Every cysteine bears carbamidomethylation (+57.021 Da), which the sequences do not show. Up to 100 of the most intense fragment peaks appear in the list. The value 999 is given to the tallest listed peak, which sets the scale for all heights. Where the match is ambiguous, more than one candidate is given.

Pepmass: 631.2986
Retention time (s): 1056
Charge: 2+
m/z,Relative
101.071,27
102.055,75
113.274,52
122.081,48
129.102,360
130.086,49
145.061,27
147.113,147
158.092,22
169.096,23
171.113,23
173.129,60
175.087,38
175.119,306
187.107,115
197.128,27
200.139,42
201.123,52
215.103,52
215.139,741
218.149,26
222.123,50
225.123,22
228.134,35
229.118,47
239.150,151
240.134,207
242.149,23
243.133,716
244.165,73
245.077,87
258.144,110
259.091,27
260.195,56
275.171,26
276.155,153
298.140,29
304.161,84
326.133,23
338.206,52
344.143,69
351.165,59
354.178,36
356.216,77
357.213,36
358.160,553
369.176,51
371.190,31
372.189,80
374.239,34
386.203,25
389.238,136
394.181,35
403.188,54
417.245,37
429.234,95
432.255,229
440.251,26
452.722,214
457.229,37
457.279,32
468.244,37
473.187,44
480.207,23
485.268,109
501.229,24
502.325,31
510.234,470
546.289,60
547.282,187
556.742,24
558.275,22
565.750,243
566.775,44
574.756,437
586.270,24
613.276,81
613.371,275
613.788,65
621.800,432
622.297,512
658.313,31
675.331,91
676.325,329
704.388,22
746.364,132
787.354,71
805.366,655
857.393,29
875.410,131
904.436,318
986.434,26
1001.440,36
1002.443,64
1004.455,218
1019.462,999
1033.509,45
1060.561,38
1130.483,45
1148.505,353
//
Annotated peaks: 102.055 Imm-E | 158.092 y1-NH3 | 175.119 y1 | 187.107 internal DV-CO | 201.123 internal VE-CO | 215.103 internal DV | 215.139 a2 | 225.123 b2-H2O | 229.118 internal VE | 240.134 internal KE-H2O | 243.133 b2 | 245.077 internal ED | 258.144 internal KE | 259.091 internal EE | 304.161 y2 | 326.133 internal EDV-H2O | 344.143 internal EDV | 358.160 b3 | 394.181 y6-H2O++ | 403.188 y6++ | 429.234 a4 | 432.255 y3 | 452.722 y7++ | 457.229 b4 | 473.187 internal EDVE | 501.229 y8-H2O++ | 510.234 y8++ | 547.282 y4 | 558.275 a5 | 565.750 y9-H2O++ | 574.756 y9++ | 586.270 b5 | 622.297 precursor-H2O++ | 658.313 y5-H2O | 676.325 y5 | 787.354 y6-H2O | 805.366 y6 | 904.436 y7 | 1002.443 y8-NH3 | 1019.462 y8 | 1148.505 y9
Putative peptide: IEDVEEDKER
How sure: 99%
Mods: none | Chemical formula: C51H84N14O23 | Precursor neutral mass: 1260.583 Da

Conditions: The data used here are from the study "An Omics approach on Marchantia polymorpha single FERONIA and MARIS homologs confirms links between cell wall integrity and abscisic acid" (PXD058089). The biological source of the sample is Marchantia polymorpha. Conditions of this sample: run type: fraction series; material: thallus with rhizoids; pooled conditions: Tak-1, Tak-2, Mpfer-1, Mpmri-1; extract: strong cation exchange fractionation; fraction: SCX fraction 5. Proteins were digested with trypsin. Measured on Q Exactive Plus (HCD).